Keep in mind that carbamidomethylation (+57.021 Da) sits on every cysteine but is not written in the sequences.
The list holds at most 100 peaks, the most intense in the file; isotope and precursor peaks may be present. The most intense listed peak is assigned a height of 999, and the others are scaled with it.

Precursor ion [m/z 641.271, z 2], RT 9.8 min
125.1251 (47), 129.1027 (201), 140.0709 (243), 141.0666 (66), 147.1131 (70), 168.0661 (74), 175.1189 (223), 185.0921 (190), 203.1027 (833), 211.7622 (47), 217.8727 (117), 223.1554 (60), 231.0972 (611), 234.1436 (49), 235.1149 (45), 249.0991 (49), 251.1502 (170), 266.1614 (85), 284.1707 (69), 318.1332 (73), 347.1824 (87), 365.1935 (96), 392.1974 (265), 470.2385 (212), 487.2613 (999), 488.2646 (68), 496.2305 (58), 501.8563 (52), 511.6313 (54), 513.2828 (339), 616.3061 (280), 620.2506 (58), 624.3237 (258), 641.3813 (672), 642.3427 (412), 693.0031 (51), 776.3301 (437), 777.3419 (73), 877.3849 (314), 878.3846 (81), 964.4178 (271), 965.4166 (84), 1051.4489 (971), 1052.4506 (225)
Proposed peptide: TESSTCEPQSR
Match confidence: high
Modified residues: only the fixed ones
Matched intensity: 58%
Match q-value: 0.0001
Taxon: Mus musculus
Peak identities: y1 175.12 | a2 203.10 | b2 231.10 | b3 318.13 | y4-NH3 470.24 | y4 487.26 | y4 isotope 488.26 | y5 616.31 | y6 776.33 | y7 877.38 | y7 isotope 878.38 | y8 964.42 | y8 isotope 965.42 | y9 1051.45 | y9 isotope 1052.45

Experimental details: The sample was prepared from Mus musculus. The sample: material: prostate; treatment: untreated; time: 8 weeks. enzyme=trypsin. Instrument: Q Exactive, HCD.